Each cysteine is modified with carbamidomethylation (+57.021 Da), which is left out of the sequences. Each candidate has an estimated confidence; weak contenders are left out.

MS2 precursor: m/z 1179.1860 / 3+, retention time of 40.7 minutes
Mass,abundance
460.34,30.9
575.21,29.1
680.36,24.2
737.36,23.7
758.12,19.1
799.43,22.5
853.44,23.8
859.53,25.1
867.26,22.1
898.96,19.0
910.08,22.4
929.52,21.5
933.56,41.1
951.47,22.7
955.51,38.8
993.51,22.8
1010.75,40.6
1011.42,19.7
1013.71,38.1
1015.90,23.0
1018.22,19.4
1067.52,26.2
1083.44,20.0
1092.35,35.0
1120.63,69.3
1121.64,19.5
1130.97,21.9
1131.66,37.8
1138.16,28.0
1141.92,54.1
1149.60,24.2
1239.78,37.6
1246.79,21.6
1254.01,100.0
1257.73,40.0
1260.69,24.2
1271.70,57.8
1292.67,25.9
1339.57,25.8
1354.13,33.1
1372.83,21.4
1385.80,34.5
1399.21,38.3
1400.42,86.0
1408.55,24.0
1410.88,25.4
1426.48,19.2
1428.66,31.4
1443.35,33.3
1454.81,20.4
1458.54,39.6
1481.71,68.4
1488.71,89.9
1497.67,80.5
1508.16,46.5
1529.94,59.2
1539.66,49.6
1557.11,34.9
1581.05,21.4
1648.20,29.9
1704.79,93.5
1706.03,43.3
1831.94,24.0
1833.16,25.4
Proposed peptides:
  GLAEGDHGFHVHQFGDNTQGCTSAGPHFNPESK	0.99
Modified residues: only the fixed ones; Precursor mass error: -1.0 ppm; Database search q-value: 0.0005; Protein match: Superoxide dismutase [Cu-Zn] (SOD1, P04178); Protein positions: 37-69; Taxon: Sus scrofa; Order taken from the database: G1-A3, E4-H7, F9-V11, F14-D16, T18-Q19, G20-C21, T22-G25, P30-K33
Explained peaks: [(460.34, "y4"), (680.36, "b7"), (737.36, "b8"), (859.53, "y16++"), (910.08, "b17++"), (951.47, "b18-H2O++"), (955.51, "y8"), (993.51, "a10 or y19-H2O++"), (1120.63, "b11"), (1121.64, "b11 isotope"), (1130.97, "b32+++ or y21-H2O++"), (1257.73, "b12"), (1271.70, "y12"), (1339.57, "b26++"), (1385.80, "b13"), (1399.21, "b27-H2O++"), (1400.42, "y25++"), (1408.55, "b27++"), (1428.66, "y26++"), (1481.71, "b28++"), (1488.71, "y14"), (1529.94, "b29-H2O++"), (1648.20, "y30++"), (1704.79, "b16"), (1831.94, "y17")]

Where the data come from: Species: Sus scrofa domesticus. Recorded for this sample: strain: Pietrain; material: ejaculated spermatozoa; health: mature fertile; fraction: gel band 17; extract: SDS extraction, SDS-PAGE in-gel tryptic digest. Digestion protease: trypsin. Peptides were fragmented with CID and the spectra were recorded on LTQ Orbitrap Velos. Low-resolution MS/MS; allow 0.5 m/z on fragment masses.